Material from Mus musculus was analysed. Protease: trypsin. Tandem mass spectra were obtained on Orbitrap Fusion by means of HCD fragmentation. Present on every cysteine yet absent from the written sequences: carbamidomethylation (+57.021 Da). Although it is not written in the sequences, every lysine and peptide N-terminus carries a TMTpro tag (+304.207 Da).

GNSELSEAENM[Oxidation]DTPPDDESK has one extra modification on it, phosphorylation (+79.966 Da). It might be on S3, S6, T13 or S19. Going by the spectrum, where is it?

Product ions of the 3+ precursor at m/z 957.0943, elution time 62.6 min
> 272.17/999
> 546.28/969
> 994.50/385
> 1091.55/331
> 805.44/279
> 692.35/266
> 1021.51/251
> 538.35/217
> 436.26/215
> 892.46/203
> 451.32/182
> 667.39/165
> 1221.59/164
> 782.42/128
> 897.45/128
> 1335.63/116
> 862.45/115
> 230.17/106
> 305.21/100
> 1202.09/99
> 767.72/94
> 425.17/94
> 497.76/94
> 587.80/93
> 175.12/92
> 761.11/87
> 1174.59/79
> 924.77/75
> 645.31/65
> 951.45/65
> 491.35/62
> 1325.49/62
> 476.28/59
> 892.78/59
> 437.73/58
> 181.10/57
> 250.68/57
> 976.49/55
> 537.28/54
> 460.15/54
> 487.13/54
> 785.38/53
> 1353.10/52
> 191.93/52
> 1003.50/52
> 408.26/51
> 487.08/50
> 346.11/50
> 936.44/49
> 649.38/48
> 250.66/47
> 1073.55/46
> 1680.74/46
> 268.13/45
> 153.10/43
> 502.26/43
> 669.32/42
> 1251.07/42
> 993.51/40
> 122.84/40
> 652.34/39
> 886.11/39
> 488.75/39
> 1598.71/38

It sits on T13: GNSELSEAENM[Oxidation]DT[Phospho]PPDDESK. The assignment to T13 agrees with y2 at 538.35, y6 at 994.50 and y7 at 1091.55, while the assignment to S19 does not. When tested against b6 at 892.46, b7 at 1021.51 and b9 at 1221.59, the placement at T13 holds and the placement at S6 does not. With the modification on T13 there is a fit to b4 at 692.35, b5 at 805.44 and b7 at 1021.51; with it on S3 there is not.

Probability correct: 99%
Ions assigned: 305.21 = cleaved tag | 425.17 = int. PPDD | 451.32 = y1 | 476.28 = b2 | 488.75 = y6-H2O^2 | 497.76 = y6^2 | 537.28 = y7-H2O^2 | 538.35 = y2 | 546.28 = y7^2 | 587.80 = y8-H3PO4^2 | 645.31 = y9-H3PO4^2 | 649.38 = y3-H2O | 667.39 = y3 | 692.35 = b4 | 782.42 = y4 | 805.44 = b5 | 892.46 = b6 | 897.45 = y5 | 976.49 = y6-H2O | 993.51 = a7 | 994.50 = y6 | 1003.50 = b7-H2O | 1021.51 = b7 | 1073.55 = y7-H2O | 1091.55 = y7 | 1174.59 = y8-H3PO4 | 1221.59 = b9 | 1335.63 = b10 | 1680.74 = b13-H3PO4